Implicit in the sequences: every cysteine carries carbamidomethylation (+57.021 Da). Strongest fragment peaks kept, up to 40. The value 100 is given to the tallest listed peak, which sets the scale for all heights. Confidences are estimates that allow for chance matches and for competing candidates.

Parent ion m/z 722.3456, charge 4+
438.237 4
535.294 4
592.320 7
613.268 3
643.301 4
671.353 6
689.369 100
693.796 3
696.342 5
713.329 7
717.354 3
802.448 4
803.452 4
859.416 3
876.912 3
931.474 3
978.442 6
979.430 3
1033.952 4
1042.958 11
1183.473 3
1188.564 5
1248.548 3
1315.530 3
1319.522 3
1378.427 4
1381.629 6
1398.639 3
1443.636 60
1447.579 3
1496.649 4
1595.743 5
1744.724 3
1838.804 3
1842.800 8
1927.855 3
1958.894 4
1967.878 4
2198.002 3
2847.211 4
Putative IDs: {"VMKHEAYGECYKVSCLEIPGPHGPK": "probable"}
Modifications: only the fixed ones | Monoisotopic mass: 2885.3663 Da | Explained intensity: 51% | Cleavages seen: 10 of 24 | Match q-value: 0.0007 | From protein: Collagen alpha-2(VI) chain (Col6a2, Q02788) | Residues: 252-276 | Measured neutral mass: 2885.353 Da | Order not fixed by the main ion series: V1-A6, G8-K12, S14-C15, P21-K25
Ions assigned:
ion	m/z
y7	689.37
b17^2+	1042.96
b15	1842.80
y6	592.32
b16^2+	978.44
b13	1595.74
b6	696.34
b17-H2O^2+	1033.95
b12	1496.65
y8	802.45
y5	535.29
b7	859.42
b18	2198.00

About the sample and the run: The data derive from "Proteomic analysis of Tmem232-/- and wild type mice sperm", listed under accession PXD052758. Source species: Mus musculus. Recorded for this sample: material: sperm from caudal epididymis; time: 8 weeks old; multiplexed genotypes: Tmem232 knockout and wild type. Protease used: trypsin. MS used: timsTOF Pro. The software merged each recognised isotope cluster into one peak at charge 1.